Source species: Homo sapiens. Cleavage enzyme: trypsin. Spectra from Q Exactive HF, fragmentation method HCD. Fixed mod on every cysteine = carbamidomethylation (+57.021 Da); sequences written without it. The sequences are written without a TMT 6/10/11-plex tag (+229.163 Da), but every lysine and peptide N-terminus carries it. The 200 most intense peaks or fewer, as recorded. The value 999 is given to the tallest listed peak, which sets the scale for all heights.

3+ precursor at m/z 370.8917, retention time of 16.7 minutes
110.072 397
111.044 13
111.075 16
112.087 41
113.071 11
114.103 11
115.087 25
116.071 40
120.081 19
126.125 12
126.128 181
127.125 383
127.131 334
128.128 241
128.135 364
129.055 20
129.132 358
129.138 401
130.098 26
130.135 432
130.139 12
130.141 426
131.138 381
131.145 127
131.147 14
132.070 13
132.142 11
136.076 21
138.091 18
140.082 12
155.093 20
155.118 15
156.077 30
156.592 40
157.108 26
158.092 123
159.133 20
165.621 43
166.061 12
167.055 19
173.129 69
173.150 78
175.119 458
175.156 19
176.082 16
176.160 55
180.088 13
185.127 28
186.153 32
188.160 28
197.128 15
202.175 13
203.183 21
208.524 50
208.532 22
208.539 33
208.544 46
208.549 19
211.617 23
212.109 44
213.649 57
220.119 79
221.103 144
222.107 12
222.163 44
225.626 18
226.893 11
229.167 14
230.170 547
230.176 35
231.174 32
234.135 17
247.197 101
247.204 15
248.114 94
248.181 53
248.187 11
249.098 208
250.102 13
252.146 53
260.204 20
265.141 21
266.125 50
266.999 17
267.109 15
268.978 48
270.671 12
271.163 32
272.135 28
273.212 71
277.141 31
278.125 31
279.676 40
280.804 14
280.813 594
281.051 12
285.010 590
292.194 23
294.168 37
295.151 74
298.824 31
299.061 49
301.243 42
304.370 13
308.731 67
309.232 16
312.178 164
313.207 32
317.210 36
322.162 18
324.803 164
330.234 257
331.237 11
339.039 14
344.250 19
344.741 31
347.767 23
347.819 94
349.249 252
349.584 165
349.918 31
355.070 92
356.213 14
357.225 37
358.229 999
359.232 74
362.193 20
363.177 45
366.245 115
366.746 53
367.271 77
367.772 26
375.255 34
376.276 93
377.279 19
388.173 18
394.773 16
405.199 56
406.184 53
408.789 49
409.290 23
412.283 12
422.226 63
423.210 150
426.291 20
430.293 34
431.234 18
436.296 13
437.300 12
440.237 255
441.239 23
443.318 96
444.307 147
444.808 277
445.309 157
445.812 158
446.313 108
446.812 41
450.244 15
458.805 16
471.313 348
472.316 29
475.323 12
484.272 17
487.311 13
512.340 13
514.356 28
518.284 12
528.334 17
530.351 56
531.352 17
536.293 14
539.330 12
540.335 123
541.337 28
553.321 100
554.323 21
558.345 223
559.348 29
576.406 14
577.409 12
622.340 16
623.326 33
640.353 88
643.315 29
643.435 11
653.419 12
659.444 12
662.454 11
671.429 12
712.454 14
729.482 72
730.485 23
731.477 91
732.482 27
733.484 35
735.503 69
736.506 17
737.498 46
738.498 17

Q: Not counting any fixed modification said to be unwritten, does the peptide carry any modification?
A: None.

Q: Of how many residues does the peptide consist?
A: It has 7 residues.

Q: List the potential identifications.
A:
1) QISIQHR - 90%
2) QLSLQHR - 5%
The I/L forms fit the peaks equally well.

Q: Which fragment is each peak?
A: [(175.12, "y1"), (312.18, "y2"), (156.59, "y2++"), (440.24, "y3"), (553.32, "y4"), (640.35, "y5"), (358.23, "b1"), (471.31, "b2"), (558.35, "b3"), (671.43, "b4"), (157.11, "y1-H2O"), (158.09, "y1-NH3"), (294.17, "y2-H2O"), (295.15, "y2-NH3"), (422.23, "y3-H2O"), (423.21, "y3-NH3"), (212.11, "y3-NH3++"), (536.29, "y4-NH3"), (622.34, "y5-H2O"), (623.33, "y5-NH3"), (540.34, "b3-H2O"), (653.42, "b4-H2O"), (330.23, "a1"), (443.32, "a2"), (530.35, "a3"), (643.44, "a4"), (110.07, "H immonium"), (112.09, "R-NH3 immonium"), (230.17, "cleaved tag"), (126.13, "reporter ion"), (126.13, "reporter ion"), (127.13, "reporter ion"), (127.13, "reporter ion"), (128.13, "reporter ion"), (128.14, "reporter ion"), (129.13, "reporter ion"), (129.14, "reporter ion"), (130.14, "reporter ion"), (130.14, "reporter ion"), (130.14, "reporter ion"), (131.14, "reporter ion"), (131.15, "reporter ion"), (131.15, "reporter ion"), (111.08, "H immonium isotope"), (231.17, "cleaved tag isotope"), (331.24, "a1 isotope"), (359.23, "b1 isotope"), (441.24, "y3 isotope"), (472.32, "b2 isotope"), (531.35, "a3 isotope"), (541.34, "b3-H2O isotope"), (554.32, "y4 isotope"), (559.35, "b3 isotope")]

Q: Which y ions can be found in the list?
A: y1, y2, y3, y4 and y5.

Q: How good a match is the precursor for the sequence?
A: Taking 370.8909 as the calculated m/z, the error equals +2.2 ppm.

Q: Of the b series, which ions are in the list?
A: b1, b2, b3 and b4.

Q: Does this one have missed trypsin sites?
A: No site was missed.